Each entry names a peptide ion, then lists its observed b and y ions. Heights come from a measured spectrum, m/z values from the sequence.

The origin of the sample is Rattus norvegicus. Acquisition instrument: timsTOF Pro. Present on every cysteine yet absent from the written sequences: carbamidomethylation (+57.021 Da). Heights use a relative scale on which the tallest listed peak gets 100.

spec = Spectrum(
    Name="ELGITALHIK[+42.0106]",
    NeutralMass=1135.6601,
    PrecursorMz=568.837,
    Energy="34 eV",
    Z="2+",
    mz_values=[243.134, 300.155, 302.207, 439.266, 552.350, 585.324, 623.388, 724.435, 837.519, 894.541, 1007.625],
    intensity_values=[78, 54, 34, 85, 43, 51, 58, 100, 38, 76, 22],
    assignment=["b2", "b3", "y2", "y3", "y4", "b6", "y5", "y6", "y7", "y8", "y9"]
)

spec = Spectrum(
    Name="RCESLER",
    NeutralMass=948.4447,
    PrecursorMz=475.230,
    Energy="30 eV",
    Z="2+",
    mz_values=[304.162, 317.139, 417.246, 446.182, 504.278, 533.214, 633.320, 646.298, 775.340, 793.351],
    intensity_values=[13, 21, 15, 16, 67, 34, 63, 91, 63, 100],
    assignment=["y2", "b2", "y3", "b3", "y4", "b4", "y5", "b5", "b6", "y6"]
)

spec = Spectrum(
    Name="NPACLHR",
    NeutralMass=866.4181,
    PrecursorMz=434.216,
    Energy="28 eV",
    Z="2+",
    mz_values=[312.178, 425.262, 443.171, 556.255, 585.293],
    intensity_values=[82, 34, 38, 11, 100],
    assignment=["y2", "y3", "b4", "b5", "y4"]
)

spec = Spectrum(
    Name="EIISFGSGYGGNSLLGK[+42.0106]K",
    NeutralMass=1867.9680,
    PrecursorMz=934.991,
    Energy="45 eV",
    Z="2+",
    mz_values=[243.134, 317.218, 356.218, 374.240, 443.250, 487.324, 590.318, 600.408, 647.340, 687.440, 734.372, 801.483, 858.504, 915.526, 1011.478, 1078.589, 1135.611, 1222.643, 1279.664, 1426.733, 1513.765],
    intensity_values=[99, 51, 100, 46, 61, 70, 74, 54, 50, 72, 77, 23, 89, 91, 46, 48, 88, 39, 28, 24, 23],
    assignment=["b2", "y2", "b3", "y3", "b4", "y4", "b5", "y5", "b6", "y6", "b7", "y7", "y8", "y9", "b10", "y10", "y11", "y12", "y13", "y14", "y15"]
)

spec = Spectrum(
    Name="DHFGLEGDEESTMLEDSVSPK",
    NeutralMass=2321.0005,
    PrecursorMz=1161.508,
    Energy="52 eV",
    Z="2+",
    mz_values=[244.166, 331.198, 400.162, 457.183, 517.298, 699.310, 761.368, 871.358, 874.452, 1005.492, 1193.572, 1216.475],
    intensity_values=[100, 32, 67, 60, 87, 60, 70, 55, 43, 47, 84, 51],
    assignment=["y2", "y3", "b3", "b4", "y5", "b6", "y7", "b8", "y8", "y9", "y11", "b11"]
)

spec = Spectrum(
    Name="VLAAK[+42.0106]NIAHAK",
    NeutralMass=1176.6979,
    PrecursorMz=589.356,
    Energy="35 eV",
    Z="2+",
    mz_values=[213.160, 284.197, 355.209, 355.234, 426.246, 539.330, 639.382, 653.373, 752.466, 823.478, 823.504, 894.516, 965.553],
    intensity_values=[92, 35, 59, 44, 49, 37, 42, 49, 17, 82, 49, 100, 38],
    assignment=["b2", "b3", "y3", "b4", "y4", "y5", "b6", "y6", "b7", "y7", "b8", "y8", "y9"]
)

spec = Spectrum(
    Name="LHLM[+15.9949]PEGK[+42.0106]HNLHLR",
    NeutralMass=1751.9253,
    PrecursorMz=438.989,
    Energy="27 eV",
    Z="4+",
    mz_values=[251.150, 288.203, 326.698, 364.234, 395.228, 425.262, 480.280, 508.791, 511.270, 538.346, 573.312, 608.301, 608.323, 621.839, 652.389, 695.356, 789.448, 959.553, 1016.575, 1145.617],
    intensity_values=[58, 38, 36, 100, 64, 35, 24, 90, 35, 85, 34, 23, 29, 53, 86, 30, 42, 23, 16, 10],
    assignment=["b2", "y2", "y5 2+", "b3", "y6 2+", "y3", "y7 2+", "y8 2+", "b4", "y4", "y9 2+", "b10 2+", "b5", "y10 2+", "y5", "y11 2+", "y6", "y7", "y8", "y9"]
)

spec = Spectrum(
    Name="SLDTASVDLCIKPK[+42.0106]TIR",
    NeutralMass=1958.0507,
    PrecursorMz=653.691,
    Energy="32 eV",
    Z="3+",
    mz_values=[201.123, 316.150, 389.251, 392.756, 417.198, 488.235, 529.313, 559.356, 575.267, 585.855, 643.368, 656.409, 674.336, 692.903, 736.419, 771.937, 784.504, 789.362, 822.461, 879.975, 897.588, 902.447, 936.517, 1057.619, 1170.703, 1175.561, 1285.730, 1384.798],
    intensity_values=[14, 24, 15, 20, 18, 24, 22, 18, 5, 19, 28, 26, 8, 25, 74, 76, 16, 10, 68, 100, 9, 9, 25, 8, 8, 2, 5, 8],
    assignment=["b2", "b3", "y3", "y6 2+", "b4", "b5", "y8 2+", "y4", "b6", "y9 2+", "y10 2+", "y5", "b7", "y11 2+", "y12 2+", "y13 2+", "y6", "b8", "y14 2+", "y15 2+", "y7", "b9", "y16 2+", "y8", "y9", "b11", "y10", "y11"]
)

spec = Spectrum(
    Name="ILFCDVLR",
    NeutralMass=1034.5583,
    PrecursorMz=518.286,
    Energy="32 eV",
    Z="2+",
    mz_values=[288.203, 387.271, 502.298, 662.329, 809.397, 922.482],
    intensity_values=[21, 16, 40, 55, 100, 21],
    assignment=["y2", "y3", "y4", "y5", "y6", "y7"]
)

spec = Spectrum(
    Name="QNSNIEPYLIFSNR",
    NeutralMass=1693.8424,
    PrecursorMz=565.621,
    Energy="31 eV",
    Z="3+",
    mz_values=[330.141, 376.194, 523.262, 557.268, 636.346, 686.310, 749.430, 912.494, 946.427, 1009.547, 1059.510],
    intensity_values=[60, 22, 37, 76, 100, 40, 41, 45, 54, 33, 17],
    assignment=["b3", "y3", "y4", "b5", "y5", "b6", "y6", "y7", "b8", "y8", "b9"]
)

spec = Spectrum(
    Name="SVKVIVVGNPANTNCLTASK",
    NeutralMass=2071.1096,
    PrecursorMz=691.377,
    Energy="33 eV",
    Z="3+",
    mz_values=[448.782, 626.424, 725.492, 793.387, 894.435, 896.556, 1008.478],
    intensity_values=[100, 40, 93, 9, 27, 10, 40],
    assignment=["b9 2+", "b6", "b7", "y7", "y8", "b9", "y9"]
)

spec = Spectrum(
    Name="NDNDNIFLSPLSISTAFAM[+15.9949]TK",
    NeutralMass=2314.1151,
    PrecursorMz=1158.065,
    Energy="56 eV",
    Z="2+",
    mz_values=[248.160, 344.120, 395.196, 459.147, 466.233, 573.190, 613.301, 684.339, 686.274, 785.386, 833.342, 872.418, 946.427, 985.502, 1033.458, 1072.534, 1130.511, 1282.671, 1369.703, 1482.787, 1629.856],
    intensity_values=[78, 60, 58, 100, 61, 69, 74, 61, 81, 59, 65, 67, 60, 43, 45, 62, 9, 61, 32, 12, 34],
    assignment=["y2", "b3", "y3", "b4", "y4", "b5", "y5", "y6", "b6", "y7", "b7", "y8", "b8", "y9", "b9", "y10", "b10", "y12", "y13", "y14", "y15"]
)